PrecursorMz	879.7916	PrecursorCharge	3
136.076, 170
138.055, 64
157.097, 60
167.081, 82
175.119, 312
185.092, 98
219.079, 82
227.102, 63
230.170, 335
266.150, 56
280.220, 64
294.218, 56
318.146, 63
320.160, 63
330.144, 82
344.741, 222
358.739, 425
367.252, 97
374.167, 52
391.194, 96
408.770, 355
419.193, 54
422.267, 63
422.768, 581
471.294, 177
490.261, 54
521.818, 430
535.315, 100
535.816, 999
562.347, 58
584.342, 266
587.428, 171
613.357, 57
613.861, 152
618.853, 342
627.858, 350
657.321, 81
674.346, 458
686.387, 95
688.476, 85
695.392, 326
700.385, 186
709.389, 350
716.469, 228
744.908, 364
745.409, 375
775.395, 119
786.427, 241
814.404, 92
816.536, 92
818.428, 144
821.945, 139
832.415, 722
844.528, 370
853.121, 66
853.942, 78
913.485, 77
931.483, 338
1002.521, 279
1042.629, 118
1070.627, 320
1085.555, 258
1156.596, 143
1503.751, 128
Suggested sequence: [TMT6plex]-K[TMT6plex]EQPEPSYAM[Oxidation]AVGTPSVSER (very strong, 99%)
PTMs: a TMT 6/10/11-plex tag on the N-terminus, a TMT 6/10/11-plex tag on K1 and oxidation on M10
Mass error: +0.3 ppm
Matched intensity: 78%
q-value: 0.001
From protein: Paxillin (Pxn, A0A1D5RMM8)
Organism: Mus musculus
Order not shown by the fragments: P15-S16, S18-E19
Peaks accounted for: 175.119 = y1 +R; 391.194 = y3 +SE; 490.261 = y4 +V; 674.346 = y6 +PS; 775.395 = y7 +T; 832.415 = y8 +G; 931.483 = y9 +V; 1002.521 = y10 +A; 587.428 = b1 +[TMT6plex]-K[TMT6plex]; 294.218 = b1++; 716.469 = b2 +E; 358.739 = b2++; 844.528 = b3 +Q; 422.768 = b3++; 471.294 = b4++ +P; 1070.627 = b5 +E; 535.816 = b5++; 584.342 = b6++ +P; 627.858 = b7++ +S; 709.389 = b8++ +Y; 744.908 = b9++ +A; 818.428 = b10++ +M[Oxidation]; 853.942 = b11++ +A; 374.167 = y3-NH3; 657.321 = y6-NH3; 814.404 = y8-H2O; 1085.555 = y11-CH4SO; 1156.596 = y12-CH4SO; 1503.751 = y15-CH4SO; 618.853 = b7-H2O++; 700.385 = b8-H2O++; 688.476 = a2; 816.536 = a3; 1042.629 = a5; 157.097 = int. VG; 167.081 = int. PS-H2O; 185.092 = int. PS; 219.079 = int. AM[Oxidation]; 227.102 = int. PE; 318.146 = int. M[Oxidation]AV; 419.193 = int. PSYA; 136.076 = Y immonium; 230.170 = whole tag; 745.409 = b9++ M+1

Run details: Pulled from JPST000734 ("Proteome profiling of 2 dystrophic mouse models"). The sample under study is from Mus musculus. Sample details: strain: C57BL/6 background; material: tibialis anterior muscle; health: mixed: healthy and Duchenne muscular dystrophy models; multiplexed genotypes: wild type, mdx, mdx52 (3 mice each); fraction: IEF fraction 67. Digestion was done with trypsin. Run on Q Exactive, fragmented with HCD.